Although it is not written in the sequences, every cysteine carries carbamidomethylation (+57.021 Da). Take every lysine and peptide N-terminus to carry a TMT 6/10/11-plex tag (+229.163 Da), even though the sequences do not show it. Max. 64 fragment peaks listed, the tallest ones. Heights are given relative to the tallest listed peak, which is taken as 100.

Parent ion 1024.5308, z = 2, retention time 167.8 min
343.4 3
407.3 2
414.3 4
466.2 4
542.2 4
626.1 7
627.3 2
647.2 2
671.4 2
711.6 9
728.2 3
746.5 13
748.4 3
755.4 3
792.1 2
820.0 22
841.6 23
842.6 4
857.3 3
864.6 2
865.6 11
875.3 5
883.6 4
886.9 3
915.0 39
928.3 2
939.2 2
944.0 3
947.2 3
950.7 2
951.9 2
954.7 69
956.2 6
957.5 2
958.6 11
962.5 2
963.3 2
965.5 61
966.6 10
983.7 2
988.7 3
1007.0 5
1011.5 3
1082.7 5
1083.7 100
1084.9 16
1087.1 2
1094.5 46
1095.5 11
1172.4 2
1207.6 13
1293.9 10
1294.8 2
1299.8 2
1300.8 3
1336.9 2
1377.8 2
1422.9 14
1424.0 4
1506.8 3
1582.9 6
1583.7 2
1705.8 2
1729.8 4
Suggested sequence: LAQEGIIEPLECFVSN
Match confidence: 99%
Modifications: only the fixed ones; Chemical formula: C88[13C]4H147N20[15N]O29S; Calculated monoisotopic mass: 2047.0499 Da; Taxon: Paratrimastix pyriformis; Neutral mass: 2047.047 Da; Residues whose order the peaks leave open: E4-I6, P9-L10, V14-N16
Interpreted peaks: y4 at 466.2, y6 at 755.4, y8 at 965.5, y9 at 1094.5, y10 at 1207.6, y13 at 1506.8, y15 at 1705.8, b1 at 343.4, b2 at 414.3, b6 at 841.6, b7 at 954.7, b8 at 1083.7, b10 at 1293.9, b11 at 1422.9, b12 at 1582.9, b13 at 1729.8, b5-NH3 at 711.6, b6 isotope at 842.6, y8 isotope at 966.6, b8 isotope at 1084.9, y9 isotope at 1095.5, b10 isotope at 1294.8, b11 isotope at 1424.0, b12 isotope at 1583.7

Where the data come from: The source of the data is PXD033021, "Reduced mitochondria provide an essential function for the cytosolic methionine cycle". The sample under study is from Paratrimastix pyriformis. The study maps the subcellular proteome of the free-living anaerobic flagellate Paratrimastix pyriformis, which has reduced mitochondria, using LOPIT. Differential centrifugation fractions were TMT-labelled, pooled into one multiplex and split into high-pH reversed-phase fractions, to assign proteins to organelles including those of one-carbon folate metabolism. Experimental condition: material: cells; tmt channels: differential centrifugation subcellular fractions (LOPIT). The digestion used trypsin. For these measurements the instrument was Orbitrap Fusion and fragmentation was done by CID. The fragment scans are low resolution (about ±0.5 m/z).